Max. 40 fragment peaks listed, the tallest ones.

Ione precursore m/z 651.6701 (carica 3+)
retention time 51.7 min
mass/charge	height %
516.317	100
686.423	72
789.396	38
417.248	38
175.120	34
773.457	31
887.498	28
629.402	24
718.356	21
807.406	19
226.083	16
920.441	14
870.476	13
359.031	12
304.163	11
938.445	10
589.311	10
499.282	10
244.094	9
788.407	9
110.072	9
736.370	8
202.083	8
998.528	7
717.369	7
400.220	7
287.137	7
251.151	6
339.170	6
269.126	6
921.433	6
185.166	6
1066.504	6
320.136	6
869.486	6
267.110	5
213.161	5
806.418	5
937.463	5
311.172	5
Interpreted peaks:
y1 +R 175.12
y2 +E 304.16
y3 +L 417.25
y4 +V 516.32
y5 +I 629.40
y6 +G 686.42
y7 +S 773.46
y8 +N 887.50
b2 +EN 244.09
b6 736.37
b7 +A 807.41
b8 +M 938.45
b9 +Q 1066.50
y2-NH3 287.14
y3-NH3 400.22
y8-H2O 869.49
y8-NH3 870.48
y9-NH3 998.53
b2-H2O 226.08
b3-H2O 339.17
b5-H2O 589.31
b6-H2O 718.36
b7-H2O 789.40
b8-H2O 920.44
internal IV-CO 185.17
internal NS 202.08
internal IV 213.16
internal LH 251.15
internal HQ[Deamidated] 267.11
imm H 110.07
Peptide: ENLLHQ[Deamidated]AMQNSGIVLER, probability 0.98
Modified residues: deamidation on Q6 | Chemical formula: C82H137N25O28S | Matched intensity: 89% | Taxon: Homo sapiens | Stretches of unproven order: E1-N2, L3-Q6

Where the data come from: The sample originates from Homo sapiens. Protease for the digest: trypsin. Fragmentation used: HCD.